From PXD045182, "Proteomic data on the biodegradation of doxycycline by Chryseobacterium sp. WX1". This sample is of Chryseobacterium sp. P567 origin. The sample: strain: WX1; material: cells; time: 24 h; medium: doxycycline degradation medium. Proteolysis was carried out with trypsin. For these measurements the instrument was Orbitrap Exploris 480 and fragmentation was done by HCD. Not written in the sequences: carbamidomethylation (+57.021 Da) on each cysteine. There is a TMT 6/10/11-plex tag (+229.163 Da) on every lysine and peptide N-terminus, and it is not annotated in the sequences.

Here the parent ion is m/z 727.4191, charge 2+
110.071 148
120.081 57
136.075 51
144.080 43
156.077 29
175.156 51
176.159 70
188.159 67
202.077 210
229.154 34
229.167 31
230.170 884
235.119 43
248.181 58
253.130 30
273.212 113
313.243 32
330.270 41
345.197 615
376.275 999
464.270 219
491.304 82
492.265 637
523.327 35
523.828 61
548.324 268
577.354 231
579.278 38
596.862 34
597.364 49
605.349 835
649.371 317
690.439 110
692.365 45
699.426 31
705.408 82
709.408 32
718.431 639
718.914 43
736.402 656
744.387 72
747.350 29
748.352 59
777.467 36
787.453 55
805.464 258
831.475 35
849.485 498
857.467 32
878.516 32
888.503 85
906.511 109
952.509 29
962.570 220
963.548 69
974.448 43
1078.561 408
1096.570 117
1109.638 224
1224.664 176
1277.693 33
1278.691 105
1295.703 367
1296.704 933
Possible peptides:
1. DFLLSTGDK | very strong
Monoisotopic mass: 1452.8230 Da | Precursor error: +0.5 ppm | Explained intensity: 70% | Bond coverage: 8 of 8 | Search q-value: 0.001 | Measured neutral mass: 1452.824 Da
Marked peaks: y1 376.275, y2 491.304, y3 548.324, y4 649.371, y5 736.402, y6 849.485, y7 962.570, y8 1109.638, b1 345.197, b2 492.265, b3 605.349, b4 718.431, b5 805.464, b6 906.511, b8 1078.561, y6-H2O 831.475, b5-H2O 787.453, b6-H2O 888.503, a2 464.270, a3 577.354, a4 690.439, a5 777.467, a6 878.516, immonium F 120.081, cleaved tag 230.170